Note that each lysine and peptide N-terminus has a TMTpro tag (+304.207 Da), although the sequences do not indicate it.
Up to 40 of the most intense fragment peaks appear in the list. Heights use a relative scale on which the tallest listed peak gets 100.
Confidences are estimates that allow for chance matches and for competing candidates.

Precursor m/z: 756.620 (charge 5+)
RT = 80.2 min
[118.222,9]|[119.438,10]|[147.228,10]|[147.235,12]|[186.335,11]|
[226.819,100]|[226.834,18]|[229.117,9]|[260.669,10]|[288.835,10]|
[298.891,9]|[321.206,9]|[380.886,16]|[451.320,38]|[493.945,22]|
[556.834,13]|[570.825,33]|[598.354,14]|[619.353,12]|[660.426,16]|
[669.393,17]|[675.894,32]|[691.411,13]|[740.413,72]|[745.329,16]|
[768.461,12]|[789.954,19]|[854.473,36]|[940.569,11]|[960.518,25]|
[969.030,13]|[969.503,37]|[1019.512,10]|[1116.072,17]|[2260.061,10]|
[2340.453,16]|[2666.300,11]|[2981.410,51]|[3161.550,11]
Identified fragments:
mz,ion
451.320,y1 +K
598.354,y2 +M[Oxidation]
669.393,y3 +A
768.461,y4 +V
570.825,b7(2+)
380.886,b7(3+)
619.353,b8(2+) +P
675.894,b9(2+) +I
740.413,b10(2+) +E
493.945,b10(3+)
789.954,b11(2+) +V
854.473,b12(2+) +E
969.030,b15(2+) +AGT
960.518,b15-NH3(2+)
229.117,internal-EV
ID: VREHSNLPIEVEAGTVEDVKEAVAM[Oxidation]K
How sure: very likely, 90%
Mods: oxidation on M25; Backbone bonds with an ion: 11 of 25; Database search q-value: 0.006; From protein: Probable nicotinate-nucleotide pyrophosphorylase [carboxylating] (nadC, Q6MJL3); Taxon: Bdellovibrio bacteriovorus; Observed mass: 3778.064 Da; Order taken from the database: V1-L7, A13-T15, V16-A22

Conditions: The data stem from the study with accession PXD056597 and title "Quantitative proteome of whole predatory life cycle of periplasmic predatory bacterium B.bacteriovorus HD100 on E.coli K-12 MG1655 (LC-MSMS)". In terms of species, the sample is from Bdellovibrio bacteriovorus HD100. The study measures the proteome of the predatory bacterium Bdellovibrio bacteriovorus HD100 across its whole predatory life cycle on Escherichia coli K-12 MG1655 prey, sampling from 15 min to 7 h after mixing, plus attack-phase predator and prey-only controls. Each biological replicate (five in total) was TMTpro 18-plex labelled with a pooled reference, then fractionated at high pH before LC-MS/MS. Cell pellets boiled in SDS/DTT, SP3 cleanup, trypsin digestion, TMTpro 18-plex labelling with pooled reference, high-pH reversed-phase prefractionation into 9 pools, nano-LC C18 DDA on Orbitrap with HCD. Sample conditions: strain: HD100 and K-12 MG1655; material: cell pellet; genotype: wild type; medium: Ca/HEPES buffer. Enzyme used for proteolysis: trypsin. Instrument | Orbitrap Fusion Lumos.